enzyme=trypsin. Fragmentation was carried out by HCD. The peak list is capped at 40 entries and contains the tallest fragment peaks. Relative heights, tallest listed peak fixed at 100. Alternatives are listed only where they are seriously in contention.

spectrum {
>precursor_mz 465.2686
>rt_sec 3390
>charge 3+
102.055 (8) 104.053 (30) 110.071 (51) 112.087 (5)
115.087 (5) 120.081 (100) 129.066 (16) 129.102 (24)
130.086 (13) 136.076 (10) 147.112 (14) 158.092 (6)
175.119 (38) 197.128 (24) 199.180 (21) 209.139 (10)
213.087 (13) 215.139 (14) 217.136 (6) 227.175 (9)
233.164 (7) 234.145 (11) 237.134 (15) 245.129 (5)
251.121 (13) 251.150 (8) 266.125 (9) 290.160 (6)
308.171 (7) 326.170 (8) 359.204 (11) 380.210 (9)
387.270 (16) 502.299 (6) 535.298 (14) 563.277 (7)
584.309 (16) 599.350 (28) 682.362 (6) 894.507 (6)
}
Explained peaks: y1 +R = 175.119, y3 +LV = 387.270, y4 +D = 502.299, y5 +P = 599.350, b2 +HV = 237.134, b3 +A = 308.171, b5 +LN = 535.298, b6 +F = 682.362, y1-17 = 158.092, b3-18 = 290.160, a2 = 209.139, int. PD = 213.087, int. LPD = 326.170, imm. H = 110.071, imm. R-17 = 112.087, imm. F = 120.081
Potential peptides:
1. HVALNFLPDLVR	0.99
Precursor error: -2.7 ppm
Bond coverage: 8 of 11